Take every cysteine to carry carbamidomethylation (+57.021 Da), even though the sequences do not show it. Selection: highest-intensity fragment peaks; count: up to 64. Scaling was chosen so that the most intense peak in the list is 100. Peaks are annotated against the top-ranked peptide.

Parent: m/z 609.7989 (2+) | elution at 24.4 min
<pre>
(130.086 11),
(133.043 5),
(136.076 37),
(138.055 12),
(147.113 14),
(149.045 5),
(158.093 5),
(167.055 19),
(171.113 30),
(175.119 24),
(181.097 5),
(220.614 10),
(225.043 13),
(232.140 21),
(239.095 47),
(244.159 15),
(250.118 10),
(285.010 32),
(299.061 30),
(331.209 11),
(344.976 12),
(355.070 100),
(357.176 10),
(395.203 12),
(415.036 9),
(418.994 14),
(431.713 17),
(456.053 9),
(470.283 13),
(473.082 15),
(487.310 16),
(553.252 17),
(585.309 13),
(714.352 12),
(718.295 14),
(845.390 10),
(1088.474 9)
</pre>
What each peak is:
  175.119 y1 +R
  232.140 y2 +G
  487.310 y4 +VR
  431.713 y7++ +MED
  553.252 y10++ +GAD
  171.113 b2 +LG
  357.176 b4 +AD
  158.093 y1-NH3
  470.283 y4-NH3
  585.309 y5-NH3
  714.352 y6-NH3
  845.390 y7-NH3
  1088.474 y10-NH3
Matches:
#1 LGADMEDVRGR [confident, 98%]
Modified residues: none
Calculated mass: 1217.5823 Da
Precursor mass error: +0.8 ppm
Bonds covered: 6 of 10
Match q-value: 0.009
Protein match: Apolipoprotein E (APOE, F6VBP9)
Protein positions: 119-129
Species: Equus caballus

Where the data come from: The biological source of the sample is Equus caballus. Conditions of this sample: material: synovial fluid; health: osteochondrosis; extract: ProteoMiner low-abundance protein enrichment, on-bead tryptic digest. The peptides come from proteins digested with trypsin. Instrument = Q Exactive.